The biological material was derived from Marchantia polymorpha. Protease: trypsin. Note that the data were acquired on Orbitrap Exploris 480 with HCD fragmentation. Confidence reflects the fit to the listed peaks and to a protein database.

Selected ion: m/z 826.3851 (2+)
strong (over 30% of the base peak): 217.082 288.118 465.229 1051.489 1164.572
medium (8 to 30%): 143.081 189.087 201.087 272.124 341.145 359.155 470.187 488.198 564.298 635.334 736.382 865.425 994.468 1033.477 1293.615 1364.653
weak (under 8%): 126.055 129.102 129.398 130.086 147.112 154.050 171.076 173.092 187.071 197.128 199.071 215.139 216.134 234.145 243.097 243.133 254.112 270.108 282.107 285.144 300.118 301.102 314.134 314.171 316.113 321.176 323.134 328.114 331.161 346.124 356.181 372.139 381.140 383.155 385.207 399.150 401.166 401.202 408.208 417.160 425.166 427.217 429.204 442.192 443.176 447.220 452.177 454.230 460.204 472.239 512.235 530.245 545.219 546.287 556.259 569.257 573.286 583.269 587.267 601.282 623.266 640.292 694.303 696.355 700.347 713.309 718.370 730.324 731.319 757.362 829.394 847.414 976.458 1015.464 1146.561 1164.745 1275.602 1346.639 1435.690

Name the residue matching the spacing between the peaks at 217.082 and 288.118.
Observed difference: 71.036. Matching residue: alanine (A). Residue mass: 71.037.

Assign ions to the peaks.
y1 +K (147.112) | y2 +S (234.145) | y3 +S (321.176) | y4 +S (408.208) | y5 +G (465.229) | y6 +V (564.298) | y7 +A (635.334) | y8 +T (736.382) | y9 +E (865.425) | y10 +E (994.468) | y11 +G (1051.489) | y12 +I (1164.572) | y13 +E (1293.615) | y14 +A (1364.653) | y15 +A (1435.690) | b2 +SE (217.082) | b3 +A (288.118) | b4 +A (359.155) | b5 +E (488.198) | b6 +I (601.282) | y1-H2O (129.102) | y1-NH3 (130.086) | y2-H2O (216.134) | y5-H2O (447.220) | y6-H2O (546.287) | y8-H2O (718.370) | y9-H2O (847.414) | y10-H2O (976.458) | y11-H2O (1033.477) | y12-H2O (1146.561) | y13-H2O (1275.602) | y14-H2O (1346.639) | b2-H2O (199.071) | b3-H2O (270.108) | b4-H2O (341.145) | b5-H2O (470.187) | b6-H2O (583.269) | b7-H2O (640.292) | a2 (189.087) | a4 (331.161) | a5 (460.204) | a6 (573.286) | int AA (143.081) | int TA (173.092) | int GE (187.071) | int EA (201.087) | int EI-CO (215.139) | int EI (243.133) | int EAA-H2O (254.112) | int EAA (272.124) | int AEI (314.171) | int GEE (316.113) | int AAEI (385.207) | int EAAE (401.166) | int ETAV (401.202) | int GEET (417.160)

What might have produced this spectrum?
SEAAEIGEETAVGSSSK
Posterior probability: 99%

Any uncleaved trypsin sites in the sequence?
Missed sites: 0.

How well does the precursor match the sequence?
The theoretical m/z is 826.3865, which gives an error of -1.7 ppm.

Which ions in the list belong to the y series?
y1, y2, y3, y4, y5, y6, y7, y8, y9, y10, y11, y12, y13, y14 and y15.

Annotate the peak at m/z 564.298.
Peak m/z 564.298 -> y6: the last 6 residues (VGSSSK), charge 1+.